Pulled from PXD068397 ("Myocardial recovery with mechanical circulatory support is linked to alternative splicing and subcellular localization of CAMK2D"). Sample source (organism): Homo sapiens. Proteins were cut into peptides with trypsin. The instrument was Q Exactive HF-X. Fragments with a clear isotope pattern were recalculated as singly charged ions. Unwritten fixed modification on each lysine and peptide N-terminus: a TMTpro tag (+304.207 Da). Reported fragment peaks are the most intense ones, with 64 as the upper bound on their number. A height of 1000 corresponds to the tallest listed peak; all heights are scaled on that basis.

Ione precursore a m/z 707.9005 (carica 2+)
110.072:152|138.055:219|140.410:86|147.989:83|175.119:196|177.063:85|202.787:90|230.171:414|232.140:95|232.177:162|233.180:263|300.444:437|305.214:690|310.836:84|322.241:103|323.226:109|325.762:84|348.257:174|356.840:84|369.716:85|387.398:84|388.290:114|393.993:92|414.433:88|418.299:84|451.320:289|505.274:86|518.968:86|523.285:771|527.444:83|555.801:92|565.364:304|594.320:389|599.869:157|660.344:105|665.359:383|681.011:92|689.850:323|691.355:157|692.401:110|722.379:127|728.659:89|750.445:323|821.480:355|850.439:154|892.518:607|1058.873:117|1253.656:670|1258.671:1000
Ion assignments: 451.320 [y(1) +K]; 565.364 [y(2) +N]; 750.445 [y(4) +GQ]; 821.480 [y(5) +A]; 892.518 [y(6) +A]; 523.285 [b(1) +W[Dioxidation]]; 594.320 [b(2) +A]; 665.359 [b(3) +A]; 722.379 [b(4) +G]; 850.439 [b(5) +Q]; 305.214 [cleaved tag]
Rank 1: W[Dioxidation]AAGQNK
Match probability: 90%
Formula: C50[13C]14H101N13[15N]4O18 | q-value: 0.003 | Measured neutral mass: 1413.786 Da | Order taken from the database: none